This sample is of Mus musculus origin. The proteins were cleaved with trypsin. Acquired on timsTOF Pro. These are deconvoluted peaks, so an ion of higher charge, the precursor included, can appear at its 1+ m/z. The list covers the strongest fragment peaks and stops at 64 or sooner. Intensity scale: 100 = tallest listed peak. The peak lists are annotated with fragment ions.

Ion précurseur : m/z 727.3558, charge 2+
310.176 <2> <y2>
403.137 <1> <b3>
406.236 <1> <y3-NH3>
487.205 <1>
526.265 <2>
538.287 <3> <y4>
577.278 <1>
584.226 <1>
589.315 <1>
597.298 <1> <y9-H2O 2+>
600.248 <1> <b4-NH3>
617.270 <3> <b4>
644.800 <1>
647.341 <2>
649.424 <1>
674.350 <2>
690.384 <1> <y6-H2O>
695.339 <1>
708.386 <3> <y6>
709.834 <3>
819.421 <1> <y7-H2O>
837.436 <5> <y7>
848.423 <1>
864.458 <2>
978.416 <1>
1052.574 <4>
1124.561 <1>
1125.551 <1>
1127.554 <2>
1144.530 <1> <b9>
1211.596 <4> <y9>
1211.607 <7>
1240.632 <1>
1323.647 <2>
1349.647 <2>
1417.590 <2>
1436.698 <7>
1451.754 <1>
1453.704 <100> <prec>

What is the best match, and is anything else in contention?
1) NQC(cam)K(hib)EGLDIYK (0.90)

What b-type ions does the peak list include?
b3, b4 and b9.

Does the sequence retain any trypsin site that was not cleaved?
None present.